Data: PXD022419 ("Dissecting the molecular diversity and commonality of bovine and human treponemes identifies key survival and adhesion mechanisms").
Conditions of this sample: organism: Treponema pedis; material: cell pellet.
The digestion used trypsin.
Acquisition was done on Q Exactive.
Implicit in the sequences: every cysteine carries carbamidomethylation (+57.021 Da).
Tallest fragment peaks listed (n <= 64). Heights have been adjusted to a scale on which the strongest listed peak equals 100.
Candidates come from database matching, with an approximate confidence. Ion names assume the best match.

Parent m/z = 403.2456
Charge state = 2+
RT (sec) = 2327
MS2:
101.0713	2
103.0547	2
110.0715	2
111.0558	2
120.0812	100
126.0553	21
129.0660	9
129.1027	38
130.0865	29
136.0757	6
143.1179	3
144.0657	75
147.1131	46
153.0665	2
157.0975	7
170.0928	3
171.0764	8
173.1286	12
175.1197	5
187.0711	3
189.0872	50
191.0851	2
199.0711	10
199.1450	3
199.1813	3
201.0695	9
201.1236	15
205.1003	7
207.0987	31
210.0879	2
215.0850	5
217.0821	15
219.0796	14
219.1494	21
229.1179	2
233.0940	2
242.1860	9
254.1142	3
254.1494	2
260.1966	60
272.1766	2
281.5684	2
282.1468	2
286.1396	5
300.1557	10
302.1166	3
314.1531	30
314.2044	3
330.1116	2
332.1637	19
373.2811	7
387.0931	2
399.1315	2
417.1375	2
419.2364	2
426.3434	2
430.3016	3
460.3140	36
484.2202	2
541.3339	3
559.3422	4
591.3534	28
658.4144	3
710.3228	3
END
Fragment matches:
  120.0812 imm(F)
  129.1027 y(1)-H2O
  130.0865 y(1)-NH3
  147.1131 y(1)
  219.1494 a(2)
  242.1860 y(2)-H2O
  260.1966 y(2)
  282.1468 internal-EGI-H2O
  286.1396 internal-VEG
  300.1557 internal-EGI
  373.2811 y(3)
  430.3016 y(4)
  541.3339 y(5)-H2O
  559.3422 y(5)
  658.4144 y(6)
Potential peptides:
- FVEGILK 0.50
- VFEGIIK 0.45
The fragments do not clearly separate these candidates.
Precursor neutral mass: 804.477 Da